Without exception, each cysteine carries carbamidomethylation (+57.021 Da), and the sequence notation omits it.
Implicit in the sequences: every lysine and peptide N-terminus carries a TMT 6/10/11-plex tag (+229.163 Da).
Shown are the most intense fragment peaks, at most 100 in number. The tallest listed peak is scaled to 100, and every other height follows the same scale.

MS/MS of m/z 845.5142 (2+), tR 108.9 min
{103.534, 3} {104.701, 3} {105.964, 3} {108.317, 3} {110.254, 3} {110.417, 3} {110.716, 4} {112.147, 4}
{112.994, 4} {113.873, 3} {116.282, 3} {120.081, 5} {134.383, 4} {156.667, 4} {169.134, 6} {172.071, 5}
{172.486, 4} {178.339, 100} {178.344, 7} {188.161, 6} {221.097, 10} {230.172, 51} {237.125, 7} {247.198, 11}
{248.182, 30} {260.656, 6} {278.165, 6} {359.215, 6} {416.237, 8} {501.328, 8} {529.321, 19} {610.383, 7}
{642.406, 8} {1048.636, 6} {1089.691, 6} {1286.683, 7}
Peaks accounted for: 610.383 (y3 +SFK) | 1048.636 (y7) | 359.215 (b1 +Q[+0.9840]) | 416.237 (b2 +G) | 529.321 (b3 +L) | 642.406 (b4 +L) | 501.328 (a3) | 120.081 (Imm-F) | 230.172 (whole tag)
Leading candidate: Q[+0.9840]GLLPVLESFK - 99%
Calculated monoisotopic mass: 1689.0119 Da | Precursor mass error: +1.2 ppm | Matched intensity: 32% | Bonds covered: 5 of 10 | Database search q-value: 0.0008 | Source protein: Apolipoprotein A-I (APOA1, P02647) | Protein positions: 240-250 | Neutral mass: 1689.014 Da

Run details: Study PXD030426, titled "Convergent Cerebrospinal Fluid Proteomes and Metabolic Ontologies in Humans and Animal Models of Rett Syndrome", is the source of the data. Species in the dataset: Homo sapiens and Rattus norvegicus. Cleavage enzyme: trypsin. Spectra were recorded on Orbitrap Fusion Lumos using HCD fragmentation.